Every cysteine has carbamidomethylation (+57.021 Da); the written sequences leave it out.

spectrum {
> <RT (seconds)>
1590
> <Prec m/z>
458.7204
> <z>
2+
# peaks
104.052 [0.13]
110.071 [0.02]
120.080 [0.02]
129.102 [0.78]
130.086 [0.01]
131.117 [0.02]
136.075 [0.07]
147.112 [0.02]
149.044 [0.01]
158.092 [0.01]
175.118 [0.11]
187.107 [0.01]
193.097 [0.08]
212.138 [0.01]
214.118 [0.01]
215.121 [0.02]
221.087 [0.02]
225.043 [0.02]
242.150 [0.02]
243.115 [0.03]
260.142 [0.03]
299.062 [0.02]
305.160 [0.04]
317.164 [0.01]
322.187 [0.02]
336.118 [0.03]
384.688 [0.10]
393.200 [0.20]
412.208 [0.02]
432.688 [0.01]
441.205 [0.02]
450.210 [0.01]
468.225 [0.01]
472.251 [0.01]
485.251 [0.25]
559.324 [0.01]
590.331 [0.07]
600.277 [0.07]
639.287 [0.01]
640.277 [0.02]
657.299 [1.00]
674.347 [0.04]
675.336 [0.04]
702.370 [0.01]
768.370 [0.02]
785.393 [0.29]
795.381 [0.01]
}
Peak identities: 657.299: y_5+ | 785.393: y_6+ | 485.251: y_3+ | 393.200: y_6++ | 104.052: M immonium | 175.118: y_1+ | 384.688: y_6-NH3++ | 600.277: y_4+ | 136.075: Y immonium | 305.160: y_2-NH3+ | 260.142: b_2+ | 336.118: int GDY | 243.115: b_2-NH3+ | 120.080: F immonium | 322.187: y_2+ | 640.277: y_5-NH3+ | 768.370: y_6-NH3+ | 158.092: y_1-NH3+ | 468.225: y_3-NH3+ | 639.287: y_5-H2O+ | 450.210: prec-NH3++ | 317.164: b_3+
Plausible peptides: {"MKGDYFR": "99%"}
Modifications: none
Elemental formula: C41H61N11O11S
Monoisotopic mass: 915.4273 Da
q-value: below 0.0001
Order taken from the database: none

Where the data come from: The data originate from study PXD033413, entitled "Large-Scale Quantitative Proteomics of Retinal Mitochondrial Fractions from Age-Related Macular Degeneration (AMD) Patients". Origin (species): Homo sapiens. Protease: trypsin. Spectra were acquired on Orbitrap Fusion Lumos.